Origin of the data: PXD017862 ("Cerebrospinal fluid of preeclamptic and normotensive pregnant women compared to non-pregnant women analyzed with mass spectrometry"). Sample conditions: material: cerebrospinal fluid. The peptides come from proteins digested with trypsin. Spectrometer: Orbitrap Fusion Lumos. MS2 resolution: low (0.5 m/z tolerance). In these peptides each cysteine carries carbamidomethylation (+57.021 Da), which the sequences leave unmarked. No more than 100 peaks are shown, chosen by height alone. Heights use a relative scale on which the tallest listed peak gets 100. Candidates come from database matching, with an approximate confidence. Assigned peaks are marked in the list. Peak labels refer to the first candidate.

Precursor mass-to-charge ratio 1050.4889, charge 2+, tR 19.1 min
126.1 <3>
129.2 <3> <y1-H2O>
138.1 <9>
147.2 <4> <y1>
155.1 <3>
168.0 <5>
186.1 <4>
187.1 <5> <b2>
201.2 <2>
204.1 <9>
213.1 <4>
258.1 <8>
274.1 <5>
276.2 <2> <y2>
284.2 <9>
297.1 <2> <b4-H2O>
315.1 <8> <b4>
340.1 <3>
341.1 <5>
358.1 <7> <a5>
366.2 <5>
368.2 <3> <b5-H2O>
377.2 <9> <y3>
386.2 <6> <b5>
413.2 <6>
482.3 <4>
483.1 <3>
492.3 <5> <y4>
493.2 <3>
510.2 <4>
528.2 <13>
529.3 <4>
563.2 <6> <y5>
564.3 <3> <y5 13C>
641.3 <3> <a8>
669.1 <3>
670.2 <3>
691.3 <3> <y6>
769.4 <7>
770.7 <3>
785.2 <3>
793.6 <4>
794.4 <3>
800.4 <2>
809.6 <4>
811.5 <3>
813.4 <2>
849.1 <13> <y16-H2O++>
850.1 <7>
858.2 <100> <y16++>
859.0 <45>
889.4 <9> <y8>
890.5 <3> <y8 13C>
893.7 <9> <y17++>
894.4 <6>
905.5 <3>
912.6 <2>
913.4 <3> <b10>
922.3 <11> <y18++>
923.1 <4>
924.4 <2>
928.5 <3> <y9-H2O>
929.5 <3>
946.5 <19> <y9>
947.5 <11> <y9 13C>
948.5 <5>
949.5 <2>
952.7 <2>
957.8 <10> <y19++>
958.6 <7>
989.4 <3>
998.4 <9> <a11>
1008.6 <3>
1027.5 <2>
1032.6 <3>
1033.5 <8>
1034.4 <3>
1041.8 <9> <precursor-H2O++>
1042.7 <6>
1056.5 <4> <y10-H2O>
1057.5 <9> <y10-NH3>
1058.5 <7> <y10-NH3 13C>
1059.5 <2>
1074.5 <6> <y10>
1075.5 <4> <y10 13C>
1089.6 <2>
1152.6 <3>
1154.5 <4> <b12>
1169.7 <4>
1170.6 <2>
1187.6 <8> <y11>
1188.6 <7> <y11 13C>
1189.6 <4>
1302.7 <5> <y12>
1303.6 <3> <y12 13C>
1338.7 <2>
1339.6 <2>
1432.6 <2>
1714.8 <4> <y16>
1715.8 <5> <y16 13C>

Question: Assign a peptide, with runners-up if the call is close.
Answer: GEAGAPGEEDIQGPTKADTEK
Assignment confidence: confident
Lower-ranked matches: none in contention